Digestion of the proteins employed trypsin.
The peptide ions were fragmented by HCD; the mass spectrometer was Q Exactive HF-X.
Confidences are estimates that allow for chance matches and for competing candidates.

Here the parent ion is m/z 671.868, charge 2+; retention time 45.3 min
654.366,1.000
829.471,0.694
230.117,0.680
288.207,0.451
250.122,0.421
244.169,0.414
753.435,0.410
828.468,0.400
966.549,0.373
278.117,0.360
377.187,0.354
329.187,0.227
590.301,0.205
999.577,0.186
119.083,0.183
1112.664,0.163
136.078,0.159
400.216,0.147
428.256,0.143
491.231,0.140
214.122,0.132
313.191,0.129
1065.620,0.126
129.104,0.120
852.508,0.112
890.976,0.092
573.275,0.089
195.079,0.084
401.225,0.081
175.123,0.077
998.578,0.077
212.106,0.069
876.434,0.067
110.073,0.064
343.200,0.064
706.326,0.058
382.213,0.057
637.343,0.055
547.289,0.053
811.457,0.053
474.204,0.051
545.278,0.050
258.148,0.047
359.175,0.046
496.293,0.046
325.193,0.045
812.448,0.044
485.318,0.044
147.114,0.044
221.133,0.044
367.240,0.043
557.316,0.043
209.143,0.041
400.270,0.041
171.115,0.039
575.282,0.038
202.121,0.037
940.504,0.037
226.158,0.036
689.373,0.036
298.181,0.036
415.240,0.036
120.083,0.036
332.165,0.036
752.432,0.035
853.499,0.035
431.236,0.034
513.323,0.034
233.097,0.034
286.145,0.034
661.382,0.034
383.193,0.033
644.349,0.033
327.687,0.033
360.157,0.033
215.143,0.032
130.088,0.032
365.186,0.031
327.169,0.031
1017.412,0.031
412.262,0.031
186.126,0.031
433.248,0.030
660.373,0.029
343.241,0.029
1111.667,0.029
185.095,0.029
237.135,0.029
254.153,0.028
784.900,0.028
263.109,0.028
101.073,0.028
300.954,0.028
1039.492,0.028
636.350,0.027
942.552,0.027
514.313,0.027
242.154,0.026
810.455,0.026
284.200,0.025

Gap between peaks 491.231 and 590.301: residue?
Difference 99.070, in line with valine (V) (residue mass 99.068).

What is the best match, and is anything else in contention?
1) NYVNVVPPGDIR, 99%

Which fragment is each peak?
[(136.078, "immonium Y"), (175.123, "y1"), (186.126, "int(VN-28)"), (214.122, "int(VN)"), (250.122, "a2"), (278.117, "b2"), (286.145, "int(GDI)"), (288.207, "y2"), (313.191, "int(VNV)"), (327.687, "y6(2+)"), (359.175, "b3-18"), (360.157, "b3-17"), (377.187, "b3"), (412.262, "int(VNVV)"), (474.204, "b4-17"), (491.231, "b4"), (557.316, "y5"), (573.275, "b5-17"), (590.301, "b5"), (636.350, "y6-18"), (637.343, "y6-17"), (654.366, "y6"), (689.373, "b6"), (753.435, "y7"), (852.508, "y8"), (940.504, "b9"), (966.549, "y9"), (1065.620, "y10")]

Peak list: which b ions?
b2, b3, b4, b5, b6 and b9.

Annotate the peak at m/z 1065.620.
m/z 1065.620 is y10: the last 10 residues (VNVVPPGDIR), charge 1+.

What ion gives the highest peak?
For m/z 654.366, the assignment is y6: the last 6 residues (PPGDIR), charge 1+.

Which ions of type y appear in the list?
y1, y2, y5, y6, y7, y8, y9 and y10.